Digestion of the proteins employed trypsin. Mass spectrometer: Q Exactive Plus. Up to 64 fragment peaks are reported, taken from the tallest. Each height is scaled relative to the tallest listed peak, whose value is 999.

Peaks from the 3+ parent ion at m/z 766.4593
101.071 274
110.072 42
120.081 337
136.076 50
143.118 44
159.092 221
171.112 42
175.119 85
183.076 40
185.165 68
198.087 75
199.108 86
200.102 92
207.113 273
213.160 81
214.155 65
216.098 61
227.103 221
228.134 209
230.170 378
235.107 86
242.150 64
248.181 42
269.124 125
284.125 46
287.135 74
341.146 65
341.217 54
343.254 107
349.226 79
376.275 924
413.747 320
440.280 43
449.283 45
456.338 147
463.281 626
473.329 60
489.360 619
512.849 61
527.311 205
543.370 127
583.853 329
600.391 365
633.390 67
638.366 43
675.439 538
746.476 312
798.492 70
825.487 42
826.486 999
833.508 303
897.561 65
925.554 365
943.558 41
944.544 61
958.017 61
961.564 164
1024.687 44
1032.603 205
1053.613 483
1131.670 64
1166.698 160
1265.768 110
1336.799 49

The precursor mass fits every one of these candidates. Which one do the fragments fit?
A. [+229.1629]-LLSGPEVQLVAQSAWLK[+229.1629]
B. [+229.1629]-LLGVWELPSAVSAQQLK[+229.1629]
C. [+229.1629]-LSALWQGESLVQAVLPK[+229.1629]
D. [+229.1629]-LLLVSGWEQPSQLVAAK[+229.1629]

Pick A, [+229.1629]-LLSGPEVQLVAQSAWLK[+229.1629].

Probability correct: 99%
Labelled peaks: 376.275 y1 | 489.360 y2 | 675.439 y3 | 746.476 y4 | 833.508 y5 | 961.564 y6 | 1032.603 y7 | 1131.670 y8 | 343.254 b1 | 456.338 b2 | 543.370 b3 | 600.391 b4 | 826.486 b6 | 925.554 b7 | 1053.613 b8 | 1166.698 b9 | 1265.768 b10 | 1336.799 b11 | 943.558 y6-H2O | 944.544 y6-NH3 | 798.492 a6 | 897.561 a7 | 143.118 int(VA-CO) | 171.112 int(VA) | 185.165 int(LV-CO) | 198.087 int(QS-H2O) | 199.108 int(PE-CO) | 200.102 int(AQ) | 213.160 int(LV) | 214.155 int(QL-CO) | 216.098 int(QS) | 227.103 int(PE) | 228.134 int(VQ) | 242.150 int(QL) | 269.124 int(AQS-H2O) | 284.125 int(GPE) | 287.135 int(AQS) | 341.217 int(VQL) | 101.071 immonium Q | 159.092 immonium W | 230.170 cleaved tag